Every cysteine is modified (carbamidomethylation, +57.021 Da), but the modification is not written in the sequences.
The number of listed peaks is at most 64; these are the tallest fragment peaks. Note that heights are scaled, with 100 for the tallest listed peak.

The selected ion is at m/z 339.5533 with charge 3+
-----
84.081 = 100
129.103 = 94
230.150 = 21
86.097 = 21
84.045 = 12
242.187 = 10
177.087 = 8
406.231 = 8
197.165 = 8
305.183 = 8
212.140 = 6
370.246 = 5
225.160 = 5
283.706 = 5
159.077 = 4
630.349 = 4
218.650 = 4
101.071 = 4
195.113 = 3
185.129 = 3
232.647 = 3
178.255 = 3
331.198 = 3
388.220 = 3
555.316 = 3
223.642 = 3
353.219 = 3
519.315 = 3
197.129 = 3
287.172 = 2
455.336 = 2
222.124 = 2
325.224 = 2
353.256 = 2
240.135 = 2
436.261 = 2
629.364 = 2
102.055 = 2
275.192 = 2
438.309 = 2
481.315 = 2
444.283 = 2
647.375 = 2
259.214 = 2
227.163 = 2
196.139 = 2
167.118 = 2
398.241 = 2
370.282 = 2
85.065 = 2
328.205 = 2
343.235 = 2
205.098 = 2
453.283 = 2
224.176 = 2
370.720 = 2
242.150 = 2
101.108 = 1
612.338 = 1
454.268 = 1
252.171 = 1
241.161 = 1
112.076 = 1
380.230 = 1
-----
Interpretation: KLKQLTKTG (0.99)
Molecular formula: C45H85N13O13; Calculated mass: 1015.6390 Da; Error: -0.9 ppm; Cleavages seen: 6 of 8; Taxon: Homo sapiens; Termini: one end was not made by the enzyme
Annotation:
-----
84.081 = 100 "K-NH3 immonium"
129.103 = 94 "?"
230.150 = 21 "?"
86.097 = 21 "L/I immonium"
84.045 = 12 "Q-NH3 immonium"
242.187 = 10 "b2"
177.087 = 8 "y2"
406.231 = 8 "y4"
197.165 = 8 "?"
305.183 = 8 "y3"
212.140 = 6 "?"
370.246 = 5 "internal LKQ"
225.160 = 5 "b2-NH3"
283.706 = 5 "?"
159.077 = 4 "y2-H2O"
630.349 = 4 "y6-NH3"
218.650 = 4 "?"
101.071 = 4 "Q immonium"
195.113 = 3 "?"
185.129 = 3 "?"
232.647 = 3 "?"
178.255 = 3 "?"
331.198 = 3 "internal TKT"
388.220 = 3 "y4-H2O"
555.316 = 3 "?"
223.642 = 3 "?"
353.219 = 3 "?"
519.315 = 3 "y5"
197.129 = 3 "?"
287.172 = 2 "y3-H2O"
455.336 = 2 "?"
222.124 = 2 "?"
325.224 = 2 "internal LTK-H2O"
353.256 = 2 "b3-NH3"
240.135 = 2 "?"
436.261 = 2 "?"
629.364 = 2 "y6-H2O"
102.055 = 2 "?"
275.192 = 2 "?"
438.309 = 2 "?"
481.315 = 2 "b4-NH3"
444.283 = 2 "internal LTKT"
647.375 = 2 "y6"
259.214 = 2 "?"
227.163 = 2 "?"
196.139 = 2 "?"
167.118 = 2 "?"
398.241 = 2 "?"
370.282 = 2 "b3"
85.065 = 2 "?"
328.205 = 2 "?"
343.235 = 2 "internal LTK"
205.098 = 2 "?"
453.283 = 2 "?"
224.176 = 2 "b2-H2O"
370.720 = 2 "?"
242.150 = 2 "?"
101.108 = 1 "a1"
612.338 = 1 "?"
454.268 = 1 "?"
252.171 = 1 "?"
241.161 = 1 "b4-NH3++"
112.076 = 1 "?"
380.230 = 1 "?"
-----

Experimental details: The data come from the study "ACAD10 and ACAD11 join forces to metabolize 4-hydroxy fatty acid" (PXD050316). The sample material stems from Homo sapiens. HA/SBP-tagged ACAD10 affinity-purified from HepG2 lysate with anti-HA or streptavidin beads; S-Trap digestion with trypsin/LysC; nano-LC reversed-phase C18 gradient; Orbitrap Fusion Lumos DDA with HCD, Orbitrap MS1/MS2; Proteome Discoverer Sequest search. Sample details: material: cell lysate affinity pull-down; extract: anti-HA pull-down. Measured on Orbitrap Fusion Lumos (HCD).